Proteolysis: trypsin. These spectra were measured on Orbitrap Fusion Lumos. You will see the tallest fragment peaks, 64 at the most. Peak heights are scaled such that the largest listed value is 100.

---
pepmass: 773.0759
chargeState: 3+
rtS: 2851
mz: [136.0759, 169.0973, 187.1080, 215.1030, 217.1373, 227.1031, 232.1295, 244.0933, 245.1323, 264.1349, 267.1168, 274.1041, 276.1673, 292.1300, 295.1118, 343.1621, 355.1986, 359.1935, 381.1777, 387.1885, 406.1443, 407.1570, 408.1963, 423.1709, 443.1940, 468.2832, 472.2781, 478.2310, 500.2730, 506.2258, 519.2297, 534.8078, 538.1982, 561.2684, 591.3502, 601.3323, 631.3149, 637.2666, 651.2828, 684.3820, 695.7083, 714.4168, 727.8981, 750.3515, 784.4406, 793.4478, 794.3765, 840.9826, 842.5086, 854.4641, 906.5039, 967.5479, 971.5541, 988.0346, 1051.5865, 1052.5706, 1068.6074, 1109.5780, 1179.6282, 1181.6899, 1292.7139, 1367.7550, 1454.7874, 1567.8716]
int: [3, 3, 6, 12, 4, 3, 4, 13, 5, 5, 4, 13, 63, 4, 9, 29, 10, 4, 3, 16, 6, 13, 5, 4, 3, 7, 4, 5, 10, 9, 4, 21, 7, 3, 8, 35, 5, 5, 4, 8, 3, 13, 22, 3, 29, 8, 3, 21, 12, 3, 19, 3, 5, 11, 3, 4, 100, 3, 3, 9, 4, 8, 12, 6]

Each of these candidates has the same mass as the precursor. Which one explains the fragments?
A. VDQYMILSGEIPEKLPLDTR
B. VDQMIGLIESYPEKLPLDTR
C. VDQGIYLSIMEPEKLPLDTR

Select A (VDQYMILSGEIPEKLPLDTR). Matched b and y ions: 24 for A, 11 for B and 11 for C.

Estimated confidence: 0.99
Matched peaks: 136.0759: immonium Y, 187.1080: a2, 215.1030: b2, 217.1373: int MI-CO, 227.1031: int PE, 244.0933: int DQ, 245.1323: int MI, 264.1349: int QY-CO, 267.1168: int YM-CO, 274.1041: int SGE, 276.1673: y2, 292.1300: int QY, 295.1118: int YM, 343.1621: b3, 355.1986: int PEK, 387.1885: int LSGE, 407.1570: int DQY, 408.1963: int YMI, 423.1709: int QYM, 468.2832: int IPEK, 478.2310: a4, 506.2258: b4, 534.8078: y9²⁺, 538.1982: int DQYM, 591.3502: y10²⁺, 601.3323: y5, 637.2666: b5, 684.3820: y12²⁺, 714.4168: y6, 727.8981: y13²⁺, 750.3515: b6, 784.4406: y14²⁺, 840.9826: y15²⁺, 842.5086: y7, 906.5039: y16²⁺, 971.5541: y8, 988.0346: y17²⁺, 1051.5865: y9-NH3, 1068.6074: y9, 1109.5780: y19²⁺, 1181.6899: y10, 1292.7139: y11-H2O, 1367.7550: y12, 1454.7874: y13, 1567.8716: y14